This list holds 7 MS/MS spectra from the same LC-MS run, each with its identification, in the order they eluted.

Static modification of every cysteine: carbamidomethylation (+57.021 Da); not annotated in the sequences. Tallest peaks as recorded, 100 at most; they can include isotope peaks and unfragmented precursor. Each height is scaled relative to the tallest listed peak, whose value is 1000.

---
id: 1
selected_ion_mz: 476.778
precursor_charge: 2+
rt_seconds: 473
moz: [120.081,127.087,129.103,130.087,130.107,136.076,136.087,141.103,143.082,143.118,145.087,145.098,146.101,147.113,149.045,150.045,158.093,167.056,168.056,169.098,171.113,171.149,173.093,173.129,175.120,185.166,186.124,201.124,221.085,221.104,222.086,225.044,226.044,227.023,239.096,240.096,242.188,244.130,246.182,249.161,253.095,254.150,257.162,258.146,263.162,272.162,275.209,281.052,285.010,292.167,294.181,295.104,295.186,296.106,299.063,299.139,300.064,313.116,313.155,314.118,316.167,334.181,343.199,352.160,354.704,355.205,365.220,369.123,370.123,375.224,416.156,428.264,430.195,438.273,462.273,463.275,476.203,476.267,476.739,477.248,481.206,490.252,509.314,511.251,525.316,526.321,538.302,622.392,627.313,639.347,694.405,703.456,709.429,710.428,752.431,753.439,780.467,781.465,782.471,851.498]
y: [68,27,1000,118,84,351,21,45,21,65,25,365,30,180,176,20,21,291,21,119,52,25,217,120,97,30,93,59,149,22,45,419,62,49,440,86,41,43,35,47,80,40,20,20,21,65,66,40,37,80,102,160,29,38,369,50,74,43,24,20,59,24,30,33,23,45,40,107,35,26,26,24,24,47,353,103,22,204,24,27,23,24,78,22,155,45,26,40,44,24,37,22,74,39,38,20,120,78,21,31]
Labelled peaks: 129.103 y1-H2O, 130.087 y1-NH3, 130.107 y1-H2O iso1, 136.076 imm. Y, 145.098 a2, 146.101 a2 iso1, 147.113 y1, 173.093 b2, 244.130 b3, 254.150 ASI-H2O internal, 272.162 ASI internal, 275.209 y2, 313.155 b4-H2O, 343.199 AASI internal, 438.273 y3, 509.314 y4, 622.392 y5, 709.429 y6, 710.428 y6 iso1, 780.467 y7, 781.465 y7 iso1, 782.471 y7 iso2, 851.498 y8
Candidate sequences:
1. TAASIAYKK, confident, 99%

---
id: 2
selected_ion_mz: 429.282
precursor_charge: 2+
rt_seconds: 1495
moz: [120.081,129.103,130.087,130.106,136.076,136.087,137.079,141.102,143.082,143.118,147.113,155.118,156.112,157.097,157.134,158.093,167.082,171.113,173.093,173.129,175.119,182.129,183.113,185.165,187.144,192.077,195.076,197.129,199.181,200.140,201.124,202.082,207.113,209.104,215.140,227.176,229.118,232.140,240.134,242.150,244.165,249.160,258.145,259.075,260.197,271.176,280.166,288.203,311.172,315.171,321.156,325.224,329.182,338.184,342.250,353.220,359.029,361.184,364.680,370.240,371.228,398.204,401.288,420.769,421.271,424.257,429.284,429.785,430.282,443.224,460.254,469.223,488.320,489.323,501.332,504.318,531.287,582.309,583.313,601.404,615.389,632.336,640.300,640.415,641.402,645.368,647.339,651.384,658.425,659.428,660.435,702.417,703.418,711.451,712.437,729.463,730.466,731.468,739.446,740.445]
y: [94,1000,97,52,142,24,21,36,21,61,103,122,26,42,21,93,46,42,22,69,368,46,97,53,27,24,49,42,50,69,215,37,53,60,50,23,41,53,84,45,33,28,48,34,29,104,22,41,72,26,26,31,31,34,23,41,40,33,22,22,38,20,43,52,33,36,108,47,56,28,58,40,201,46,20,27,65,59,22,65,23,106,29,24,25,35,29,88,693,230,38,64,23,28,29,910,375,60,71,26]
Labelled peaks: 143.118 GL-CO internal, 158.093 y1-NH3, 171.113 GL internal, 173.129 LS-CO internal, 175.119 y1, 182.129 b2-H2O, 183.113 b2-NH3, 199.181 IL-CO internal, 200.140 b2, 201.124 LS internal, 227.176 IL internal, 240.134 b3-NH3, 242.150 AGL internal, 258.145 GLS internal, 271.176 y2-NH3, 288.203 y2, 329.182 AGLS internal, 353.220 b4-NH3, 371.228 GLSI internal, 401.288 y3, 420.769 parent-NH3++, 421.271 parent-NH3++ iso1, 429.284 parent++, 429.785 parent++ iso1, 488.320 y4, 489.323 y4 iso1, 601.404 y5, 640.415 y6-H2O, 641.402 y6-NH3, 658.425 y6, 659.428 y6 iso1, 660.435 y6 iso2, 711.451 y7-H2O, 712.437 y7-NH3, 729.463 y7, 730.466 y7 iso1, 731.468 y7 iso2
Candidate sequences:
1. KAGLSILR, confident, 99%

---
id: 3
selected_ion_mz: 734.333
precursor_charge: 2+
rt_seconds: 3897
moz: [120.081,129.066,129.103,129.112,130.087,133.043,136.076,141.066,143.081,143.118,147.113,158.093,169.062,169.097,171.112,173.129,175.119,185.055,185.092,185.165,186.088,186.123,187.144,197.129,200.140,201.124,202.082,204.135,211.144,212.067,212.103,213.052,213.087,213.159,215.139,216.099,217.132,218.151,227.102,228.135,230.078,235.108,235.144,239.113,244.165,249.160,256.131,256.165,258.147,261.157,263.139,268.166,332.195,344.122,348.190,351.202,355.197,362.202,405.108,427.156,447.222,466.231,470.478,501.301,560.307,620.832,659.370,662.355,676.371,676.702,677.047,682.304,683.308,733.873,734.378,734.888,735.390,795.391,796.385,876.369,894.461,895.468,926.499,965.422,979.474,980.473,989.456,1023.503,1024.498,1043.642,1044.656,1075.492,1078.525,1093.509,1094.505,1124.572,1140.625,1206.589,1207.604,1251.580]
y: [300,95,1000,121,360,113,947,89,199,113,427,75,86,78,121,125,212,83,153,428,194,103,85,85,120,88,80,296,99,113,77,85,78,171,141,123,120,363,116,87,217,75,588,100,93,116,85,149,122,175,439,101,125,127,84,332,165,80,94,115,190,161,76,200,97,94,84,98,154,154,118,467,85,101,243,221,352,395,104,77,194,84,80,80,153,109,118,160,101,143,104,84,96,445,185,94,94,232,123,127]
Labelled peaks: 120.081 imm. F, 129.103 y1-H2O, 130.087 y1-NH3, 147.113 y1, 186.123 y2-H2O, 202.082 a2, 204.135 y2, 212.067 b2-H2O, 213.052 b2-NH3, 230.078 b2, 344.122 b3, 351.202 y3, 427.156 b4-H2O, 466.231 y4, 682.304 y6, 683.308 y6 iso1, 795.391 y7, 894.461 y8, 895.468 y8 iso1, 1023.503 y9, 1024.498 y9 iso1
Candidate sequences:
1. DNNTEVLSEDFGK, confident, 99%

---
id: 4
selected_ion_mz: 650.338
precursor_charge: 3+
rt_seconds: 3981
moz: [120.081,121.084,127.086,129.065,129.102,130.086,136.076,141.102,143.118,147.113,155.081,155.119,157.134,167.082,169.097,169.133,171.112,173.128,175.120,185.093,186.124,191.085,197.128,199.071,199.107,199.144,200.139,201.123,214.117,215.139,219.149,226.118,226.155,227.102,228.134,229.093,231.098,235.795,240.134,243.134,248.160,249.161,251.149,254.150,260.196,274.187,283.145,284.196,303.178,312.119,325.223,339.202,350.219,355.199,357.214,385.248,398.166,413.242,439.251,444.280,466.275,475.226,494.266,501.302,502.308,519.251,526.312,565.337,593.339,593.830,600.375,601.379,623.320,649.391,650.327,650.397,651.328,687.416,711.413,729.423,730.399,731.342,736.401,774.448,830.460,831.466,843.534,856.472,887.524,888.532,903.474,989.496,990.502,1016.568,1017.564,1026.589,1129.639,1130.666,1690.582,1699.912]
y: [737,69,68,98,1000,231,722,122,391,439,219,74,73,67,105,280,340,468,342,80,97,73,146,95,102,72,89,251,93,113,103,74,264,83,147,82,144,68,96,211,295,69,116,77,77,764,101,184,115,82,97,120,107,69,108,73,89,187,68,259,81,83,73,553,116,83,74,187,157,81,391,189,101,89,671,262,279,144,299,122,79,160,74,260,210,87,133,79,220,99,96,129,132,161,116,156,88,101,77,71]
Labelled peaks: 120.081 imm. F, 121.084 imm. F iso1, 129.102 y1-H2O, 130.086 y1-NH3, 136.076 imm. Y, 147.113 y1, 226.118 b2-H2O, 227.102 b2-NH3, 248.160 y2, 249.161 y2 iso1, 254.150 VGP internal, 339.202 b3-H2O, 350.219 LHV internal, 355.199 GPVT internal, 357.214 b3, 444.280 y4, 466.275 a4, 494.266 b4, 501.302 y5, 502.308 y5 iso1, 593.339 b5, 600.375 y6, 601.379 y6 iso1, 830.460 y8, 831.466 y8 iso1, 903.474 b7, 990.502 b8
Candidate sequences:
1. DKLHVFYSETEVGPVTK, confident, 99%

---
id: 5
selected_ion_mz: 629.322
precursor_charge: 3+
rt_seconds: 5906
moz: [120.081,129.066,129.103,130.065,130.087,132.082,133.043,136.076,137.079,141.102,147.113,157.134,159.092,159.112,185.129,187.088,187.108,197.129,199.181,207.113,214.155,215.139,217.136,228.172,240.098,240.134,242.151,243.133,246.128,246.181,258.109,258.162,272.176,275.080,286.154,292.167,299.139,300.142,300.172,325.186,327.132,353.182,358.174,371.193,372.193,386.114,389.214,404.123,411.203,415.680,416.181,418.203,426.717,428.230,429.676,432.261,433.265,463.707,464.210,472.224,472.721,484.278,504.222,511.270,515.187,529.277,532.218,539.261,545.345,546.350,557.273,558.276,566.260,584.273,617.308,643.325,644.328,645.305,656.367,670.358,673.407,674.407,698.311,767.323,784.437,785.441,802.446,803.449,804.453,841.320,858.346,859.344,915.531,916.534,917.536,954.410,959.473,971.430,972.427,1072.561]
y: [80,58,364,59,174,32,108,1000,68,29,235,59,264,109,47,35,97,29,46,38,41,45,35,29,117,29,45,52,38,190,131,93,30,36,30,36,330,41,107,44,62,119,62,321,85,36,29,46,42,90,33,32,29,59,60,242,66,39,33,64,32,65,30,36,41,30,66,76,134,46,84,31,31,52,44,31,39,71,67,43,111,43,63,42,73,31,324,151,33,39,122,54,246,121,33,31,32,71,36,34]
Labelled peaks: 129.103 y1-H2O, 130.087 y1-NH3, 133.043 imm. C(cam), 136.076 imm. Y, 137.079 imm. Y iso1, 147.113 y1, 159.092 imm. W, 214.155 QL-CO internal, 215.139 IE-CO internal, 228.172 y2-H2O, 240.098 EQ-H2O internal, 242.151 QL internal, 243.133 IE internal, 246.181 y2, 258.109 EQ internal, 258.162 WV-CO internal, 272.176 LW-CO internal, 275.080 NC internal, 286.154 WV internal, 292.167 YK internal, 299.139 a2, 300.142 a2 iso1, 300.172 LW internal, 327.132 b2, 353.182 IEQ-H2O internal, 371.193 IEQ internal, 372.193 IEQ internal iso1, 386.114 ENC-H2O internal, 404.123 ENC internal, 428.230 QLW internal, 429.676 b6++, 432.261 y3, 433.265 y3 iso1, 484.278 LIEQ internal, 532.218 KENC internal, 545.345 y4, 546.350 y4 iso1, 557.273 EQLW internal, 558.276 EQLW internal iso1, 566.260 b4-H2O, 584.273 b4, 673.407 y5, 674.407 y5 iso1, 698.311 b5, 784.437 y6-H2O, 785.441 y6-H2O iso1, 802.446 y6, 803.449 y6 iso1, 804.453 y6 iso2, 841.320 b6-NH3, 858.346 b6, 859.344 b6 iso1, 915.531 y7, 916.534 y7 iso1, 917.536 y7 iso2, 954.410 b7-NH3, 971.430 b7, 972.427 b7 iso1
Candidate sequences:
1. YYKENCLIEQLWVK, confident, 99%

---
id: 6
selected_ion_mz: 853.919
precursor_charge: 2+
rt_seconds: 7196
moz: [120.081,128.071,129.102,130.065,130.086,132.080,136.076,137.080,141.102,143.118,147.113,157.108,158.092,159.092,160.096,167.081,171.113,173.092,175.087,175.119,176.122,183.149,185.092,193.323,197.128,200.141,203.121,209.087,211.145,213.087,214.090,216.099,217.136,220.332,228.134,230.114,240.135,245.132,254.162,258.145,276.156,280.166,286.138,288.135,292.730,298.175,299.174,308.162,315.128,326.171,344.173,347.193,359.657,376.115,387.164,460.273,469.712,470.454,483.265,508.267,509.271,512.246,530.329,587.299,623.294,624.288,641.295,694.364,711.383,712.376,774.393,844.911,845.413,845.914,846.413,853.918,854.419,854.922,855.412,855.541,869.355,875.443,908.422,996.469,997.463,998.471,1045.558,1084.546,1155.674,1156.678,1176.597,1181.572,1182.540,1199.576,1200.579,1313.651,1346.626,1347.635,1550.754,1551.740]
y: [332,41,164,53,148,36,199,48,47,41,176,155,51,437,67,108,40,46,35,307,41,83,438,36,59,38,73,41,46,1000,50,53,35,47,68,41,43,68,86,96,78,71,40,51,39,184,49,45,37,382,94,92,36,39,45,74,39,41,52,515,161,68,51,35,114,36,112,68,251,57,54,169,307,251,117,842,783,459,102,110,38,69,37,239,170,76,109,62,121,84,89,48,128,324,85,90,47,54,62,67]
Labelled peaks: 120.081 imm. F, 157.108 y1-H2O, 158.092 y1-NH3, 159.092 imm. W, 160.096 imm. W iso1, 175.119 y1, 176.122 y1 iso1, 254.162 b2, 344.173 y2-NH3, 347.193 b7-H2O++, 376.115 MED internal, 508.267 y3, 509.271 y3 iso1, 623.294 y4, 711.383 b7, 844.911 parent-H2O++, 845.413 parent-NH3++, 845.914 parent-NH3++ iso1, 846.413 parent-NH3++ iso2, 853.918 parent++, 854.419 parent++ iso1, 854.922 parent++ iso2, 996.469 y7, 1084.546 b10, 1181.572 b11-H2O, 1182.540 y9, 1199.576 b11, 1200.579 b11 iso1, 1550.754 y13
Candidate sequences:
1. RPASLADLMEDFWR, confident, 99%

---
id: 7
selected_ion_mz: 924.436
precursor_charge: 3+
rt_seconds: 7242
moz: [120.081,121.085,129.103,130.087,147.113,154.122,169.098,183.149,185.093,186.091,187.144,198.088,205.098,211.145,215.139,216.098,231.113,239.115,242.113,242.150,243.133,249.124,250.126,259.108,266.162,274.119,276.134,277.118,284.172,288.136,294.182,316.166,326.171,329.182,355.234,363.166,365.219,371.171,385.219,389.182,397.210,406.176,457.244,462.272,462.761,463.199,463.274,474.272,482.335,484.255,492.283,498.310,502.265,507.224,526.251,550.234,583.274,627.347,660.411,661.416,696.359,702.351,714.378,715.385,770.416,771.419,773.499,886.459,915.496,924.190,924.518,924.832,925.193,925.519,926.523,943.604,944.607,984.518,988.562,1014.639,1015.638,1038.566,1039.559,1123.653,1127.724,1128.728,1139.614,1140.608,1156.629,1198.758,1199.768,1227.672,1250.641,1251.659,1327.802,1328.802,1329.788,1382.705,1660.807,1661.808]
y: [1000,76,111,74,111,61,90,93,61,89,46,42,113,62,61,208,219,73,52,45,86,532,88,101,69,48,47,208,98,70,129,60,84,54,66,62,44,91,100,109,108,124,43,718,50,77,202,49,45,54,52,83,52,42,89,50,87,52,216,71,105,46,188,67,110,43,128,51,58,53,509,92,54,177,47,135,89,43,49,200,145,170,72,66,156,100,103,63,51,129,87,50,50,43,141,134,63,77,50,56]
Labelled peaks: 120.081 imm. F, 121.085 imm. F iso1, 129.103 y1-H2O, 130.087 y1-NH3, 147.113 y1, 249.124 a2, 250.126 a2 iso1, 259.108 b2-H2O, 266.162 y2-H2O, 277.118 b2, 284.172 y2, 329.182 SQL internal, 363.166 SQF internal, 385.219 y3, 406.176 b3-H2O, 457.244 QLSQ internal, 462.761 y8++, 463.199 b4-H2O, 498.310 y4, 550.234 b5-H2O, 627.347 y5, 696.359 y6-H2O, 714.378 y6, 715.385 y6 iso1, 1038.566 y9, 1139.614 y10, 1140.608 y10 iso1, 1250.641 y11-NH3, 1382.705 y12, 1660.807 y14, 1661.808 y14 iso1
Candidate sequences:
1. EFFGSSQLSQFMDQTNPLSELTHK, confident, 99%

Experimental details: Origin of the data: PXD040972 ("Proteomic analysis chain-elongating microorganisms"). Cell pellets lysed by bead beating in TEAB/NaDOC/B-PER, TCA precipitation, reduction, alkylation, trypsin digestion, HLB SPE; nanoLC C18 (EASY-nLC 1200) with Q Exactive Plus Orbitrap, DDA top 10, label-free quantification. The sample: organism: Clostridium kluyveri-dominated enrichment culture; material: cell pellet; medium: mineral medium. Proteins were digested with trypsin. Ions fragmented via HCD.